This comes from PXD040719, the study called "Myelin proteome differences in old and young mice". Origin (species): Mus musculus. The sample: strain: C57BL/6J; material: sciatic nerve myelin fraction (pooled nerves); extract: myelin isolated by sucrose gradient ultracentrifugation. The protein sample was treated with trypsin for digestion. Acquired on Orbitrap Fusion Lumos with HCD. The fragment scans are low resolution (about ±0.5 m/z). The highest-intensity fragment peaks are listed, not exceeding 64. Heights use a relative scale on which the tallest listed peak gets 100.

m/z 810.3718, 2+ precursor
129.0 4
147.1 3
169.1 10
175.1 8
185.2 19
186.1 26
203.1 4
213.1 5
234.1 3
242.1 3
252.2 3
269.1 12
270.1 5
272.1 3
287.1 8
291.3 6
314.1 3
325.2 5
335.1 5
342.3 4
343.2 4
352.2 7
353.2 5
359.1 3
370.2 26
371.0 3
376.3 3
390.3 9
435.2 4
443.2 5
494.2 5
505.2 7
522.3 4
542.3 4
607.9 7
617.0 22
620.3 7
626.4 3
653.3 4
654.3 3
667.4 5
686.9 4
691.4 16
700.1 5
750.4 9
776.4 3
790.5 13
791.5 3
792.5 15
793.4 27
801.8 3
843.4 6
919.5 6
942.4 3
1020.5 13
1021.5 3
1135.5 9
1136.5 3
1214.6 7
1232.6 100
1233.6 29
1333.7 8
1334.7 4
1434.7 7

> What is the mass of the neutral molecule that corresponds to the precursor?
1618.729 Da [(m/z − 1.00728) × 2].

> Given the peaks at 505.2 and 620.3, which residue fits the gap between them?
It works out to 115.1, which fits aspartate (D) (residue mass 115.0).

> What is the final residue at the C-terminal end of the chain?
Lysine, written K.

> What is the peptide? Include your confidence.
GQTTPDTEVADDVGSK
Estimated confidence: 99%

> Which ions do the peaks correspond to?
147.1 = y1 | 169.1 = b2-NH3 | 186.1 = b2 | 234.1 = y2 | 269.1 = b3-H2O | 287.1 = b3 | 291.3 = y3 | 370.2 = b4-H2O | 371.0 = b4-H2O 13C | 390.3 = y4 | 505.2 = y5 | 617.0 = y12^2+ | 620.3 = y6 | 667.4 = y13^2+ | 691.4 = y7 | 790.5 = y8 | 791.5 = y8 13C | 919.5 = y9 | 1020.5 = y10 | 1021.5 = y10 13C | 1135.5 = y11 | 1136.5 = y11 13C | 1214.6 = y12-H2O | 1232.6 = y12 | 1233.6 = y12 13C | 1333.7 = y13 | 1334.7 = y13 13C | 1434.7 = y14

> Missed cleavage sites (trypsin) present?
There are none.